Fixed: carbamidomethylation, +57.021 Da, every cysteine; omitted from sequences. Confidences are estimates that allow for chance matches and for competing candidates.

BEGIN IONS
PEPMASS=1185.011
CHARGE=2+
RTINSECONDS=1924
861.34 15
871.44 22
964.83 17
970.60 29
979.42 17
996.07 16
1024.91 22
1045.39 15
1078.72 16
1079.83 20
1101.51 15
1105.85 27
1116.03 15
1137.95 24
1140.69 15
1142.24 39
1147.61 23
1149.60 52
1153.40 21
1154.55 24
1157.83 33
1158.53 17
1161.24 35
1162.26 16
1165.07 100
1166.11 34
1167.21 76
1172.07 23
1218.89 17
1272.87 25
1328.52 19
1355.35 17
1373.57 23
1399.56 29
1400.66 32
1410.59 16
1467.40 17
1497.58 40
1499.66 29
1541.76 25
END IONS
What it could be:
1. DQADFETYAYSVQDEM[Oxidation]IAEK, 90%
Mods: oxidation on M16; Elemental formula: C102H149N23O40S; Calculated mass: 2368.0053 Da; Explained intensity: 14%; Bonds covered: 3 of 19; Residues the ladder does not order: D1-Y8, Y10-V12, Q13-K20
Explained peaks:
970.60  y16²⁺ or b8
979.42  y8
1328.52  y11
1373.57  b12-NH3
1399.56  y12
1400.66  y12+i

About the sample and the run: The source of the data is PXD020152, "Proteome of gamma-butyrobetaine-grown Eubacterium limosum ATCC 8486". Species sampled: Eubacterium limosum. The sample: strain: ATCC 8486; genome: CP019962.1; material: cells; treatment: gamma-butyrobetaine as growth substrate; dose: 50 mM; medium: defined anaerobic low salt medium. Digestion was done with trypsin. Tandem mass spectra were obtained on Orbitrap Fusion. The fragment scans are low resolution (about ±0.5 m/z).